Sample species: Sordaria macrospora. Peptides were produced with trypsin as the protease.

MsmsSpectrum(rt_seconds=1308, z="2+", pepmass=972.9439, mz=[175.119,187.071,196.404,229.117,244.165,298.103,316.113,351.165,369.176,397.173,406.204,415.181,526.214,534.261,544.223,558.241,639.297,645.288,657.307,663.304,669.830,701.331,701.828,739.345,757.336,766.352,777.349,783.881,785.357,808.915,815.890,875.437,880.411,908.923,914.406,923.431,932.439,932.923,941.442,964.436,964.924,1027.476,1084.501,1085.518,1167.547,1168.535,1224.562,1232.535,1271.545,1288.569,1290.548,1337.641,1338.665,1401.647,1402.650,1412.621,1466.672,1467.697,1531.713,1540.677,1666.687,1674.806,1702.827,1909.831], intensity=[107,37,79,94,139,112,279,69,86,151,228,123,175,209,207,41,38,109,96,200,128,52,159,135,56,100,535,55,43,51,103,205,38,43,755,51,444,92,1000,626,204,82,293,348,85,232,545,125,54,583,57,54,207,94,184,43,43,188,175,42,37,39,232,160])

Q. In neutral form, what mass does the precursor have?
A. First m/z − 1.00728, then × 2: 1943.873 Da.

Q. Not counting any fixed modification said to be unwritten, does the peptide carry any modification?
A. Yes, as follows: oxidation on M8.

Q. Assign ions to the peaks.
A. y(1) (175.119) | b(2) (187.071) | internal-EV (229.117) | b(3)-H2O (298.103) | b(3) (316.113) | b(4)-H2O (397.173) | y(4) (406.204) | b(4) (415.181) | b(5)-H2O (526.214) | y(5) (534.261) | b(5) (544.223) | b(6)-H2O (639.297) | y(6)-H2O (645.288) | b(6) (657.307) | y(6) (663.304) | y(13)^2 (701.331) | y(14)-NH3^2 (757.336) | y(7) (777.349) | y(8) (914.406) | y(10) (1084.501) | y(11)-CH4SO (1167.547) | b(11) (1168.535) | y(12)-CH4SO (1224.562) | y(12)-NH3 (1271.545) | y(12) (1288.569) | y(13) (1401.647) | b(16)-NH3 (1666.687)

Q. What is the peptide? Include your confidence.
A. EGEVEIGM[Oxidation]GIHNEQGSSR
Conf.: confident

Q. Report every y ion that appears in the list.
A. y1, y4, y5, y6, y7, y8, y10, y12 and y13.